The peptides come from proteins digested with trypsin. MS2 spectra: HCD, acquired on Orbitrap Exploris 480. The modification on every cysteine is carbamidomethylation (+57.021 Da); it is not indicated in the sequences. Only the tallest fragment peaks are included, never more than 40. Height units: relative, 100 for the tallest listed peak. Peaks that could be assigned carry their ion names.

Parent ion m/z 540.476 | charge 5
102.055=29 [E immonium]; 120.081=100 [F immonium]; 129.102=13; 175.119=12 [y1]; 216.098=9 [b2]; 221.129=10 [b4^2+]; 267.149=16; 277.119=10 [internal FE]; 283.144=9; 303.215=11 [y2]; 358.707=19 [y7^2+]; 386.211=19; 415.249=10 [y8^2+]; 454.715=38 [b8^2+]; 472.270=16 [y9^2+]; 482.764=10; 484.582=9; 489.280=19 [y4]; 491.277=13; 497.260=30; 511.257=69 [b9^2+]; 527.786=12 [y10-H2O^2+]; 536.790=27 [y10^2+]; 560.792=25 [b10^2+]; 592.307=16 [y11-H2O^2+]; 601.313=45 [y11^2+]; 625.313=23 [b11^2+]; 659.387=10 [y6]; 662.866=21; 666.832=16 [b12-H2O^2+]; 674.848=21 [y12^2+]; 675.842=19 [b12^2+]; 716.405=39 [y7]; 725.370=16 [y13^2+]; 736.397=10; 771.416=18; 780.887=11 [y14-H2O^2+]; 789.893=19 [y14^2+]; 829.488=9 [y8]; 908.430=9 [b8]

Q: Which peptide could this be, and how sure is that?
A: TNKPHESNIVETFEENLGGIGEKR, 99%